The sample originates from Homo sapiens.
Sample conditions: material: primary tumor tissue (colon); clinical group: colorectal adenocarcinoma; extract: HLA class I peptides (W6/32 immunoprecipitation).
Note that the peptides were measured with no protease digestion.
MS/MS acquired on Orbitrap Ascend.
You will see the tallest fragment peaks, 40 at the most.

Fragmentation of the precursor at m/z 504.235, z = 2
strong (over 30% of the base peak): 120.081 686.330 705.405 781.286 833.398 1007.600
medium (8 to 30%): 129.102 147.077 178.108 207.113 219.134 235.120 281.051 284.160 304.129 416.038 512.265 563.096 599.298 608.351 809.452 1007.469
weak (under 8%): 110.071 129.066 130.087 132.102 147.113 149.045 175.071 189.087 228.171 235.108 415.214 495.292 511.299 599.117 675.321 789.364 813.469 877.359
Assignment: SSFSSPHMK, 0.99
Elemental formula: C43H66N12O14S
Backbone bonds with an ion: 6 of 8
Species: Homo sapiens
Annotated peaks: 110.07 Imm-H; 120.08 Imm-F; 129.10 y1-18; 130.09 y1-17; 147.08 a2; 147.11 y1; 175.07 b2; 304.13 b3-18; 415.21 y3; 512.27 y4; 599.30 y5; 686.33 y6; 833.40 y7; 1007.47 precursor